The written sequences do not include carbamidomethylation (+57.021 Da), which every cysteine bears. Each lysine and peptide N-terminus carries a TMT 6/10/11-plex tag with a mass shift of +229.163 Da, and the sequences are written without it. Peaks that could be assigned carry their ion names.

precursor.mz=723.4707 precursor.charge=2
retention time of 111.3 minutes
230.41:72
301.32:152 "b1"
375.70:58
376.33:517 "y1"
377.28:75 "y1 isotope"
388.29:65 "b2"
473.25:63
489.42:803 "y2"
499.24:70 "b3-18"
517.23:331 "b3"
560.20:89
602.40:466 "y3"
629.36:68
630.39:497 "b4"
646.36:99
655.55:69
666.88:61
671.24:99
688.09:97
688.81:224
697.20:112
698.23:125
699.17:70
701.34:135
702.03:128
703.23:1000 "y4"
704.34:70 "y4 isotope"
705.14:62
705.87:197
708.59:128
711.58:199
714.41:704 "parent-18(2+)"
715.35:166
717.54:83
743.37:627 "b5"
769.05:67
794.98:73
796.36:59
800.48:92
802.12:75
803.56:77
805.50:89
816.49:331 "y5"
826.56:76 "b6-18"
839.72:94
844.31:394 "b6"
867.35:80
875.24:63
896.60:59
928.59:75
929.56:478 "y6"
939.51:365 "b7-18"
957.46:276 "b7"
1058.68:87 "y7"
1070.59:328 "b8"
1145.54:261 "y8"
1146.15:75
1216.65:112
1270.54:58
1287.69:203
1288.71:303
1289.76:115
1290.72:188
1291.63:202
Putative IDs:
1. ASELLTLLK (very strong)
Elemental formula: C61[13C]8H122N12[15N]2O18 | Precursor mass error: -0.1 ppm | Cleavages seen: 8 of 8 | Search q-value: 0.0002 | Neutral mass: 1444.927 Da | Stretches of unproven order: none

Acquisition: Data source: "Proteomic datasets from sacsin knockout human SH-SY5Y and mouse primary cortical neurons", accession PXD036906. This sample is of Mus musculus origin. Protease for the digest: trypsin. Fragmentation technique: CID. Fragment tolerance: 0.5 m/z.